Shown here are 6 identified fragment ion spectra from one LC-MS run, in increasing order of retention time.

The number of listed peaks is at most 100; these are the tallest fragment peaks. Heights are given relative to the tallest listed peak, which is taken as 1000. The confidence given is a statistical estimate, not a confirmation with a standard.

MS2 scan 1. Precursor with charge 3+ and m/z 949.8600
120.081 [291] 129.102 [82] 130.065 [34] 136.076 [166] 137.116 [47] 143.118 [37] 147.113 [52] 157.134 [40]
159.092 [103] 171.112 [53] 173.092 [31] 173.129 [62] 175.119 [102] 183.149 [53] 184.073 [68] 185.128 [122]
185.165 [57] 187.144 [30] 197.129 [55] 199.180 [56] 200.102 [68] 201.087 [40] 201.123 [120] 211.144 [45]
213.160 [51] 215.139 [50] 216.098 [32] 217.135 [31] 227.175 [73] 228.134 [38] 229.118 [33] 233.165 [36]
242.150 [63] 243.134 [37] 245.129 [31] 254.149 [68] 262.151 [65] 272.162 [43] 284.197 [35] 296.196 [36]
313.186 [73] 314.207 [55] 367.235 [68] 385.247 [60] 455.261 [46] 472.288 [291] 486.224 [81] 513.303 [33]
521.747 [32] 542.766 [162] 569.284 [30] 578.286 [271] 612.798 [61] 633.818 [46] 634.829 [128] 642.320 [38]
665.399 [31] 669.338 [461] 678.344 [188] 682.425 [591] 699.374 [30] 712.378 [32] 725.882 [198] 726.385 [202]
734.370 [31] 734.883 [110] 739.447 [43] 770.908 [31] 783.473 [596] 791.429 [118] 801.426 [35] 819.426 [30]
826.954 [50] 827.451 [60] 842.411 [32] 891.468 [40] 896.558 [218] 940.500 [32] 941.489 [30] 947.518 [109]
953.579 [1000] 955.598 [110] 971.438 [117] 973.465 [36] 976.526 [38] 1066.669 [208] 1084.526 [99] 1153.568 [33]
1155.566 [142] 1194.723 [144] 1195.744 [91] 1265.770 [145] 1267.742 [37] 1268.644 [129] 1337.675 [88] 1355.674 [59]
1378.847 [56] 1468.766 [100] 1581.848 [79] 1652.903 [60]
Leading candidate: LARGEDEAELALSLLAQLGITPLPLSR as its M+1 isotope (90%)
Mods: none
Theoretical neutral mass: 2845.5913 Da
Interpreted peaks: int LG-28 = 143.118, a(2) = 157.134, int LG = 171.112, int EA-28 = 173.092, int LS-28 = 173.129, y(1) = 175.119, int PL-28 = 183.149, b(2) = 185.128, int IT-28 = 187.144, int IT-18 = 197.129, int LL-28 = 199.180, int AQ = 200.102, int EA = 201.087, int LS = 201.123, int PL = 211.144, int IT = 215.139, int LL = 227.175, y(4)-17^2 = 228.134, int QL = 242.150, int EL = 243.134, int ALS-18 = 254.149, y(2) = 262.151, int ALS = 272.162, int LGI = 284.197, int LSL-18 = 296.196, int LAQ = 313.186, int LSL = 314.207, int LALS = 385.247, y(4)-17 = 455.261, y(4) = 472.288, b(9)^2 = 486.224, b(10)^2 = 542.766, b(11)-18^2 = 569.284, b(11)^2 = 578.286, b(12)^2 = 634.829, b(6) = 642.320, y(6)-17 = 665.399, b(13)-18^2 = 669.338, b(13)^2 = 678.344, y(6) = 682.425, b(14)-18^2 = 725.882, b(14)-18^2 iso1 = 726.385, b(14)^2 = 734.883, y(7) = 783.473, b(15)^2 = 791.429, b(16)^2 = 826.954, b(16)^2 iso1 = 827.451, y(8) = 896.558, b(18)^2 = 947.518, y(9) = 953.579, b(9) = 971.438, y(10) = 1066.669, b(10) = 1084.526, b(11) = 1155.566, y(11) = 1194.723, y(12) = 1265.770, b(12) = 1268.644, b(13)-18 = 1337.675, b(13) = 1355.674, y(13) = 1378.847, b(14) = 1468.766, b(15) = 1581.848

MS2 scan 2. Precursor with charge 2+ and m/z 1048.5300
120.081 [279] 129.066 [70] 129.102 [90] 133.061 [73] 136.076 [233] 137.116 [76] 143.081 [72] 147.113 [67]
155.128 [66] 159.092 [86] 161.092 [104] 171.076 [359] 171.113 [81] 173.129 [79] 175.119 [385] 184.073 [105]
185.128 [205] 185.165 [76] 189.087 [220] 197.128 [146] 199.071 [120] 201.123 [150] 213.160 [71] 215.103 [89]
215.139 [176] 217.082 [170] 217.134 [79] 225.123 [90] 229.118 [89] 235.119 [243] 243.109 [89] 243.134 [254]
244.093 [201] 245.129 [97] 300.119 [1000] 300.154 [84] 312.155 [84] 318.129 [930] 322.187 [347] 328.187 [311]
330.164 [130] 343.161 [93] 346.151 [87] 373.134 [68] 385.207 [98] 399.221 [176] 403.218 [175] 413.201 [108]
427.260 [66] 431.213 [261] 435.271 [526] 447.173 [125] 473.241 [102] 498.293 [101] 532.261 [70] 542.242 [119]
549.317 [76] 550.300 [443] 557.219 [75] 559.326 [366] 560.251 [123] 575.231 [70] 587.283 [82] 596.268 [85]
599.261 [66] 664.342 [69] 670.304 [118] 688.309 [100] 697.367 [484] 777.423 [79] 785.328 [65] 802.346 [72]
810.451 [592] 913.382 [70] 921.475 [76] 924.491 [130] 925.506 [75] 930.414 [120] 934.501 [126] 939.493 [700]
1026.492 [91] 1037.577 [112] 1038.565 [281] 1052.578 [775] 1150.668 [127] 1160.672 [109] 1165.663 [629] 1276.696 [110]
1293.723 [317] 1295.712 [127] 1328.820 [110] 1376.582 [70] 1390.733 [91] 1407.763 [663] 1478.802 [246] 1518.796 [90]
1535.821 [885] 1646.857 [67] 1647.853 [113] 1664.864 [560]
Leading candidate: TSEIEGANQLLELFDLFR as its M+1 isotope (90%)
Mods: none
Theoretical neutral mass: 2094.0633 Da
Interpreted peaks: imm. F = 120.081, int GA = 129.066, a(2) = 161.092, b(2)-18 = 171.076, y(1) = 175.119, b(2) = 189.087, int SE-18 = 199.071, int DL-28 = 201.123, int EI-28 = 215.139, int SE = 217.082, int EI-18 = 225.123, int DL = 229.118, int NQ = 243.109, int EI = 243.134, b(3)-18 = 300.119, int IEG = 300.154, int SEI-18 = 312.155, b(3) = 318.129, y(2) = 322.187, int SEI = 330.164, a(4) = 403.218, b(4)-18 = 413.201, b(4) = 431.213, y(3) = 435.271, a(5) = 532.261, b(5)-18 = 542.242, y(4) = 550.300, b(5) = 560.251, b(6)-18 = 599.261, b(7)-18 = 670.304, b(7) = 688.309, y(5) = 697.367, b(8)-17 = 785.328, y(6) = 810.451, b(9)-17 = 913.382, y(7)-18 = 921.475, b(9) = 930.414, y(7) = 939.493, y(8) = 1052.578, y(9) = 1165.663, y(10)-17 = 1276.696, y(10) = 1293.723, y(11)-17 = 1390.733, y(11) = 1407.763, y(12) = 1478.802, y(13)-17 = 1518.796, y(13) = 1535.821, y(14)-18 = 1646.857, y(14)-18 iso1 = 1647.853, y(14) = 1664.864

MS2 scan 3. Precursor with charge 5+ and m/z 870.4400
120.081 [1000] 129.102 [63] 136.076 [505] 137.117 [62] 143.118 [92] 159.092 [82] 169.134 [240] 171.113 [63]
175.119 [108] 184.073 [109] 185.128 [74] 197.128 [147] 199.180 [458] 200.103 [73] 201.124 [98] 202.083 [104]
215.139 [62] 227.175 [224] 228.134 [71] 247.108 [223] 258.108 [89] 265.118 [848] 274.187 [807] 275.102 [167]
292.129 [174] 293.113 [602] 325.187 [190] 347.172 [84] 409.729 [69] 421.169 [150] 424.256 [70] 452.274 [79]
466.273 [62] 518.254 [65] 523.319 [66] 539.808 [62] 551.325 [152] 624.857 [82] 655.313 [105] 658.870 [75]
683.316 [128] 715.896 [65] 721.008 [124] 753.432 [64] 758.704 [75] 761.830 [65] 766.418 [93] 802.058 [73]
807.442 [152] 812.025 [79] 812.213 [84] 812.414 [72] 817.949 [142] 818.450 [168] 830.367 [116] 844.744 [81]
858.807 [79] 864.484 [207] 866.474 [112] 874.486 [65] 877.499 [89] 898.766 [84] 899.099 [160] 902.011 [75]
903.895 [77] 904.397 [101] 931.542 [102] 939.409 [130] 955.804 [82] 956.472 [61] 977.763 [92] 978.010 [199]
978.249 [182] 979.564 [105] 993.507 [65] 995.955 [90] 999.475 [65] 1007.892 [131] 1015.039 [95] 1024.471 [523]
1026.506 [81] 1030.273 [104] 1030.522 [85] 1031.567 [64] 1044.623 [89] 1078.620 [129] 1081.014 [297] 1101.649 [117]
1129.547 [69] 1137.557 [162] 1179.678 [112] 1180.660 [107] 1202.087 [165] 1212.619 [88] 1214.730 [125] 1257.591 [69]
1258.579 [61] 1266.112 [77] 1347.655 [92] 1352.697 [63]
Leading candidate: EYFPVQVVTHGLLGIYQELLGLAFHHEEGASAWHEDVR as its M+1 isotope (90%)
Mods: none
Theoretical neutral mass: 4346.1549 Da
Interpreted peaks: imm. F = 120.081, imm. Y = 136.076, int GL-28 = 143.118, imm. W = 159.092, int PV-28 = 169.134, int GL = 171.113, y(1) = 175.119, int LA = 185.128, int PV = 197.128, int LL-28 = 199.180, int VT = 201.124, int LL = 227.175, int VQ = 228.134, int QE = 258.108, a(2) = 265.118, y(2) = 274.187, b(2)-18 = 275.102, int YQ = 292.129, b(2) = 293.113, int PVQ = 325.187, int YQE = 421.169, int PVQV = 424.256, y(4) = 518.254, int PVQVV = 523.319, y(5) = 655.313, y(18)^3 = 683.316, y(19)^3 = 721.008, y(20)^3 = 758.704, y(13)^2 = 761.830, b(15)-18^2 = 818.450, y(14)^2 = 830.367, y(23)^3 = 898.766, y(23)^3 iso1 = 899.099, y(15)^2 = 903.895, y(15)^2 iso1 = 904.397, y(16)^2 = 939.409, y(17)^2 = 995.955, y(8) = 999.475, y(18)^2 = 1024.471, y(19)^2 = 1081.014, y(20)^2 = 1137.557, y(21)^2 = 1202.087, y(22)-17^2 = 1257.591, y(22)^2 = 1266.112, y(23)^2 = 1347.655, b(12)-18 = 1352.697

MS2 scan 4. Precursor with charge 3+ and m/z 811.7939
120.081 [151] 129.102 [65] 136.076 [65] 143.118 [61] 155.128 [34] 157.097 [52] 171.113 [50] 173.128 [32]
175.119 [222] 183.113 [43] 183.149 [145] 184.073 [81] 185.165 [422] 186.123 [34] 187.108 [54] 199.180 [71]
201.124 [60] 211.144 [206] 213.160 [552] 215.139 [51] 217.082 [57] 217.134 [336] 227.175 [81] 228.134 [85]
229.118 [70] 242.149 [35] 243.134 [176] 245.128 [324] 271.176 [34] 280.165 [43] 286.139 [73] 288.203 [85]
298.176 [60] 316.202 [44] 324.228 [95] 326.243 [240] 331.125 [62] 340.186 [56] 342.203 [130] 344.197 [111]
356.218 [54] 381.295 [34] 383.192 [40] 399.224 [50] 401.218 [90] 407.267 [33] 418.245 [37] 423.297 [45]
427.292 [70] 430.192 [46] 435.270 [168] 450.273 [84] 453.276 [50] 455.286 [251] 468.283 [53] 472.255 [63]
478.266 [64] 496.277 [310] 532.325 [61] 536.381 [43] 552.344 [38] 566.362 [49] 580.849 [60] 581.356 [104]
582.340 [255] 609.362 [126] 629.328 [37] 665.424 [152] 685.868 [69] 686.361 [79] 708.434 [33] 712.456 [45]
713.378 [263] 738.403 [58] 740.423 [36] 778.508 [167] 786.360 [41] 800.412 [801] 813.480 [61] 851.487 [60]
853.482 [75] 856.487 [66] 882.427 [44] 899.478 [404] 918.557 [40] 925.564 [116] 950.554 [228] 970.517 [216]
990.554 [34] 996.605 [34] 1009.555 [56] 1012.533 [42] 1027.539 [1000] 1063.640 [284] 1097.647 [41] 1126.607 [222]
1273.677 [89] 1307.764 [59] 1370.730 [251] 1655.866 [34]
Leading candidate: VILEPLIGDLPFVGAVSMFFIR (99%)
Mods: none
Theoretical neutral mass: 2432.3542 Da
Interpreted peaks: imm. F = 120.081, int VG-28 = 129.102, int IG-28 = 143.118, int VG = 157.097, int IG = 171.113, y(1) = 175.119, int PL-28 = 183.149, a(2) = 185.165, int VS = 187.108, int IL-28 = 199.180, int DL-28 = 201.124, int PL = 211.144, b(2) = 213.160, int LE-28 = 215.139, int PF-28 = 217.134, int IL = 227.175, int VGA = 228.134, int DL = 229.118, int LE = 243.134, int PF = 245.128, y(2)-17 = 271.176, int IGD = 286.139, y(2) = 288.203, int PLI = 324.228, b(3) = 326.243, int LEP = 340.186, int PFV = 344.197, int ILE = 356.218, int GDLP = 383.192, int LIGD = 399.224, int PFVG = 401.218, y(3)-17 = 418.245, a(4) = 427.292, y(3) = 435.270, b(4) = 455.286, int PFVGA = 472.255, int PLIGD = 496.277, b(5) = 552.344, y(4) = 582.340, int PLIGDL = 609.362, b(6) = 665.424, y(12)^2 = 685.868, y(5) = 713.378, b(7) = 778.508, y(6) = 800.412, y(7) = 899.478, b(9) = 950.554, y(8) = 970.517, y(9) = 1027.539, b(10) = 1063.640, y(10) = 1126.607, y(11) = 1273.677, b(12) = 1307.764, y(12) = 1370.730, y(15) = 1655.866

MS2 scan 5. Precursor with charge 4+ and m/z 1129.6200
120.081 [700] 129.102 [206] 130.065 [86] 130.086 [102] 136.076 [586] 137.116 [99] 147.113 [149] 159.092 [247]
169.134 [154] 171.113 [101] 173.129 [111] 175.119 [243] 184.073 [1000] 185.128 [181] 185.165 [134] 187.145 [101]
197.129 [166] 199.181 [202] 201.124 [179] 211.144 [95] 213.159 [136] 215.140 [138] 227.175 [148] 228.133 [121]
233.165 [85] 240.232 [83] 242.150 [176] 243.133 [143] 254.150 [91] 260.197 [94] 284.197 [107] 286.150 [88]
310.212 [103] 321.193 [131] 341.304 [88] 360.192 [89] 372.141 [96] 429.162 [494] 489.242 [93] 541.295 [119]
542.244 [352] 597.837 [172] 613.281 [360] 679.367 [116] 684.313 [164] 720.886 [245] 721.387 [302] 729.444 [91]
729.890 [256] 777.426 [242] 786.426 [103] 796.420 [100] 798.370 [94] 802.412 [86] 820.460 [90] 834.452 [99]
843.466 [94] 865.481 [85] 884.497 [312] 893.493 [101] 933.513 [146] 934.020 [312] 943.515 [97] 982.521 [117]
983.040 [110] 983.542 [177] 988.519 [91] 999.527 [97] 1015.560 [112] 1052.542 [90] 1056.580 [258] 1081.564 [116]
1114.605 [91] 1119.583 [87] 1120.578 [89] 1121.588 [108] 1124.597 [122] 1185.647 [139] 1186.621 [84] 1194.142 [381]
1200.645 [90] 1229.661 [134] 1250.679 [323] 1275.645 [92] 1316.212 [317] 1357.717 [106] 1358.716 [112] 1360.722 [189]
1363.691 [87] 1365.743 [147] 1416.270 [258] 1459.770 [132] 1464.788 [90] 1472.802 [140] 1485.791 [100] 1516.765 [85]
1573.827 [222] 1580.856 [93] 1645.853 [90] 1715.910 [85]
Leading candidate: ERPLPNIFNLYTILTVMLQFFVHFLSLVYLYREAQAR (90%)
Mods: none
Theoretical neutral mass: 4514.4341 Da
Interpreted peaks: imm. F = 120.081, imm. Y = 136.076, int TV-28 = 173.129, y(1) = 175.119, int LV-28 = 185.165, int TI-28 = 187.145, int TI-18 = 197.129, int IL-28 = 199.181, int TV = 201.124, int PL = 211.144, int LV = 213.159, int TI = 215.140, int IL = 227.175, int NI = 228.133, int LQ = 242.150, b(2) = 286.150, int NIFN = 489.242, b(9)^2 = 541.295, b(10)^2 = 597.837, b(11)^2 = 679.367, b(12)-18^2 = 720.886, b(12)-17^2 = 721.387, b(12)^2 = 729.890, b(13)-18^2 = 777.426, b(13)^2 = 786.426, y(19)^3 = 796.420, b(7) = 820.460, b(14)-17^2 = 834.452, b(15)-18^2 = 884.497, b(15)^2 = 893.493, y(15)^2 = 933.513, b(16)-18^2 = 934.020, y(16)^2 = 983.040, y(16)^2 iso1 = 983.542, y(8)-18 = 988.519, y(17)^2 = 1056.580, b(9) = 1081.564, y(18)-17^2 = 1121.588, y(19)^2 = 1194.142, y(20)^2 = 1250.679, y(21)^2 = 1316.212, b(11) = 1357.717, b(11) iso1 = 1358.716, y(22)^2 = 1365.743, y(23)^2 = 1416.270, y(24)^2 = 1472.802

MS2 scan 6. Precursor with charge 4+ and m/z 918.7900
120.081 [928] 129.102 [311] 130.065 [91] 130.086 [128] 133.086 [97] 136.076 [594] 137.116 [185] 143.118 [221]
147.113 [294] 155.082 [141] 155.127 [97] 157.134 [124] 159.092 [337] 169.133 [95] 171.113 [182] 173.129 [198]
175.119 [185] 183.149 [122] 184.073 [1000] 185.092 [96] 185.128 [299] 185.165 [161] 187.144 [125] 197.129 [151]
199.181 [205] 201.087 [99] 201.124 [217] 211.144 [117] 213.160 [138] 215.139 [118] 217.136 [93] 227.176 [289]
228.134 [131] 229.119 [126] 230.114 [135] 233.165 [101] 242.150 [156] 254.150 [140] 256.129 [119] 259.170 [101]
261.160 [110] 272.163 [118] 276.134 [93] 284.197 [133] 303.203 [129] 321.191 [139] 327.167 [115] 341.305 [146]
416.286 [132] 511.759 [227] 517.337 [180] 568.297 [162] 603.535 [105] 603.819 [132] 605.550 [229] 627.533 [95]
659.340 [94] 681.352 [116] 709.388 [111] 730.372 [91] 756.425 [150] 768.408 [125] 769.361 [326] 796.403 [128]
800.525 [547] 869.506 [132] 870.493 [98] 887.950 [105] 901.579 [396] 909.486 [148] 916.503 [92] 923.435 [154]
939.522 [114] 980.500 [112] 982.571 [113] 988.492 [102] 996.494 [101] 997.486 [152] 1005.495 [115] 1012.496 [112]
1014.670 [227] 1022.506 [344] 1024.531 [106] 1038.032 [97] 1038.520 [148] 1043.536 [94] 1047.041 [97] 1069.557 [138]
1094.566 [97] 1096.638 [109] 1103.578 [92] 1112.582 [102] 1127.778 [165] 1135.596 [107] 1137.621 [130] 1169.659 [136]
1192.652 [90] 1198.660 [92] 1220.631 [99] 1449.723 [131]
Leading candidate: THMTLNAPGVLAENPDIFAVIIILILTGLLTLGVK as its M+1 isotope (85%); alternatively none of these (15%)
Mods: none
Theoretical neutral mass: 3670.1147 Da
Interpreted peaks: imm. F = 120.081, y(1)-18 = 129.102, y(1)-17 = 130.086, y(1) = 147.113, int PGV = 254.150, y(5)^2 = 259.170, int LTG = 272.163, int VLA = 284.197, y(3) = 303.203, y(4) = 416.286, b(10)^2 = 511.759, y(5) = 517.337, b(11)^2 = 568.297, b(12)^2 = 603.819, b(13)-18^2 = 659.340, b(7) = 769.361, y(8) = 800.525, b(17)^2 = 887.950, y(9) = 901.579, b(9) = 923.435, b(19)-17^2 = 988.492, b(10)-17 = 1005.495, y(10) = 1014.670, b(10) = 1022.506, b(20)-17^2 = 1038.032, b(21)-17^2 = 1094.566, b(11) = 1135.596, b(14) = 1449.723

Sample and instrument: Organism of origin: Homo sapiens. Sample details: material: cells. Protease for the digest: trypsin. Fragmentation mode: HCD.